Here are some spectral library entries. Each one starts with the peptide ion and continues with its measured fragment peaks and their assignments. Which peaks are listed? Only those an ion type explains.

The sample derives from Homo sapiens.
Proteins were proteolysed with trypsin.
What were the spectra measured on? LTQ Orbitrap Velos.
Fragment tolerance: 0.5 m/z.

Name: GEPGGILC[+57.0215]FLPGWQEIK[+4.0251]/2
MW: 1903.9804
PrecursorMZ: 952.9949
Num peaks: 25
511.16 3 b(6)
624.25 3 b(7)
625.30 1 b(7) iso1
764.34 2 y(6)
784.37 4 b(8)
860.05 100 y(15)²⁺
861.31 40 y(7)
862.48 11 y(7) iso1
931.16 10 b(9)
932.20 5 b(9) iso1
944.00 4 p-H2O²⁺
974.45 6 y(8)
975.45 3 y(8) iso1
1026.33 4 b(10)-H2O
1027.35 2 b(10)-H2O iso1
1044.40 23 b(10)
1045.46 9 b(10) iso1
1121.52 7 y(9)
1122.58 3 y(9) iso1
1281.55 8 y(10)
1282.49 5 y(10) iso1
1384.49 3 b(13)
1385.49 2 b(13) iso1
1394.64 8 y(11)
1395.57 5 y(11) iso1
Est. probability: 99%

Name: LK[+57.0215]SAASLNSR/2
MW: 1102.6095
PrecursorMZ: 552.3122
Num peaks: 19
282.10 26 b(2)-NH3
299.13 10 b(2)
376.15 4 y(3)
386.18 6 b(3)
439.16 2 b(4)-H2O
457.17 3 b(4)
489.20 5 y(4)
495.84 24 y(9)²⁺
528.18 7 b(5)
543.38 54 p-H2O²⁺
576.22 13 y(5)
647.27 21 y(6)
648.28 6 y(6) iso1
718.27 21 y(7)
719.29 7 y(7) iso1
728.36 2 b(7)
787.31 8 y(8)-H2O
805.31 100 y(8)
806.30 33 y(8) iso1
Est. probability: 85%
Lower-ranked matches: [+57.0215]-LKSAASLNSR, probability 5%

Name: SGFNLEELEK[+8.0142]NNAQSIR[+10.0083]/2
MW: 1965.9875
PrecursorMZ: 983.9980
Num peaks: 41
385.17 16 y(3)
502.17 13 b(5)-NH3
513.24 16 y(4)
519.21 13 b(5)
584.27 20 y(5)
630.25 11 b(6)-H2O
631.25 12 b(6)-NH3
698.32 41 y(6)
699.34 15 y(6) iso1
725.32 12 y(12)²⁺
759.32 9 b(7)-H2O
760.27 16 b(7)-NH3
777.38 13 b(7)
781.53 25 y(13)²⁺
812.36 98 y(7)
813.38 38 y(7) iso1
829.57 12 y(14)-H2O²⁺
838.54 34 y(14)²⁺
890.42 19 b(8)
948.44 100 y(8)
949.44 44 y(8) iso1
975.04 76 p-H2O²⁺
1019.33 13 b(9)
1059.46 9 y(9)-H2O
1060.45 15 y(9)-NH3
1077.48 94 y(9)
1078.49 42 y(9) iso1
1173.58 10 y(10)-NH3
1190.51 66 y(10)
1191.54 37 y(10) iso1
1252.49 9 b(11)-NH3
1269.48 10 b(11)
1301.53 10 y(11)-H2O
1302.61 14 y(11)-NH3
1319.56 66 y(11)
1320.56 38 y(11) iso1
1383.52 10 b(12)
1384.48 10 b(12) iso1
1448.59 44 y(12)
1449.58 31 y(12) iso1
1561.65 9 y(13)
Est. probability: 99%